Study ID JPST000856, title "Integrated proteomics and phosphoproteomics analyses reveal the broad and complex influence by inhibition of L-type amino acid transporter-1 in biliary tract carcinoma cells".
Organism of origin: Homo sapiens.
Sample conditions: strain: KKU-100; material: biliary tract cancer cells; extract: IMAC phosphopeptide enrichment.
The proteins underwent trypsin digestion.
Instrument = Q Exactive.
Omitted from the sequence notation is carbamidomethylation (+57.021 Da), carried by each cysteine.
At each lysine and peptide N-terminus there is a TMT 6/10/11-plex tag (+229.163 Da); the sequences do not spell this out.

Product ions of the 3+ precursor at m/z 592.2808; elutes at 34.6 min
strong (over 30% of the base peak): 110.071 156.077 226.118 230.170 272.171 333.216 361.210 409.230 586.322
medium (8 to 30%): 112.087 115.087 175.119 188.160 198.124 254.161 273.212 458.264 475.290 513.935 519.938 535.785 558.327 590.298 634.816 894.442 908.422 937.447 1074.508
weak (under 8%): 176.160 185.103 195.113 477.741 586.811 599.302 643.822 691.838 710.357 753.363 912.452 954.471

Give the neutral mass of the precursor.
In daltons, 1773.821, from (m/z − 1.00728) × 3.

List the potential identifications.
MPQPSSGRES[Phospho]PRH - almost certain, 98%

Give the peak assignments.
m/z 361.210: b1
m/z 230.170: cleaved tag
m/z 586.322: b3
m/z 110.071: Imm-H
m/z 333.216: a1
m/z 409.230: y3
m/z 226.118: internal-PQ
m/z 156.077: y1
m/z 254.161: internal-PR
m/z 634.816: b10-98(2+)
m/z 558.327: a3
m/z 112.087: Imm-R-17
m/z 198.124: internal-PQ-28
m/z 535.785: b8(2+)
m/z 458.264: b2

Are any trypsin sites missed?
n = 2; after R8 and R12.